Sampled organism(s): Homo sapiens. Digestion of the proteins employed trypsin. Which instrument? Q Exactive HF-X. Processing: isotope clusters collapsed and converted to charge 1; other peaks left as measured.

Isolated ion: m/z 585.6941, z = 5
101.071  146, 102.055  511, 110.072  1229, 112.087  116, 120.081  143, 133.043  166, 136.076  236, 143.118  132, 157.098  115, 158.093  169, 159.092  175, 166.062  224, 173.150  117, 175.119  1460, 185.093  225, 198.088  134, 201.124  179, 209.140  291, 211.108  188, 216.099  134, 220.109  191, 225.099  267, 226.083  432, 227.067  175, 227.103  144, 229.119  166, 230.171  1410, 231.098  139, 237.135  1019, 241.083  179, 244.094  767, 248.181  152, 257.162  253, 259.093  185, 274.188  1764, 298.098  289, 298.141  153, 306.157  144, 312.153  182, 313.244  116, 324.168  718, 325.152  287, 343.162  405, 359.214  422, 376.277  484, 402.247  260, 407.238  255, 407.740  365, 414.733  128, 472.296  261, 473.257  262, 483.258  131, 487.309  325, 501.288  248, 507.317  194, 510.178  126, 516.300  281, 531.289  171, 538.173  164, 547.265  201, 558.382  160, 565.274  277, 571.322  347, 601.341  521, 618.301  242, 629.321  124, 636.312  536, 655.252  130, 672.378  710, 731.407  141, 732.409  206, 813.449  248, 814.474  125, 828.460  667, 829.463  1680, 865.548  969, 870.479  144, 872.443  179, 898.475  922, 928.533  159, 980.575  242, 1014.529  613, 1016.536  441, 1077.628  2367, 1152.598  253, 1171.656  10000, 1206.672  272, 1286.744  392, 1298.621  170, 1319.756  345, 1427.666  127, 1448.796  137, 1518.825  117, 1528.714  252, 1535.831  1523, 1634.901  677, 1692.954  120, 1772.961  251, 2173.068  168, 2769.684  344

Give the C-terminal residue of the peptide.
Residue: arginine (R).

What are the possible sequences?
VHSPSGAVEEC(+57.02)HVSELEPDK(+229.16)YAVR - 99%

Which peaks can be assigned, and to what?
1077.63 y7; 274.19 y2; 1535.83 y11; 175.12 y1; 230.17 cleaved tag; 110.07 immonium H; 237.14 b2; 865.55 y5; 324.17 b3; 1634.90 y12; 636.31 b7; 102.06 immonium E; 1319.76 y9; 209.14 a2; 565.27 b6; 1206.67 y8; 257.16 y2-NH3; 618.30 b7-H2O; 980.58 y6; 136.08 immonium Y; 547.27 b6-H2O; 158.09 y1-NH3; 2173.07 y16-NH3; 133.04 immonium C(cam); 306.16 b3-H2O; 1448.80 y10; 198.09 internal-SGA-H2O; 216.10 internal-SGA; 112.09 immonium R-NH3

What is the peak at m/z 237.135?
What appears at m/z 237.135 is b2, namely the first 2 residues (VH), charge 1+.

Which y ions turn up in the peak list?
y1, y2, y5, y6, y7, y8, y9, y10, y11 and y12.

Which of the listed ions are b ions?
b2, b3, b6 and b7.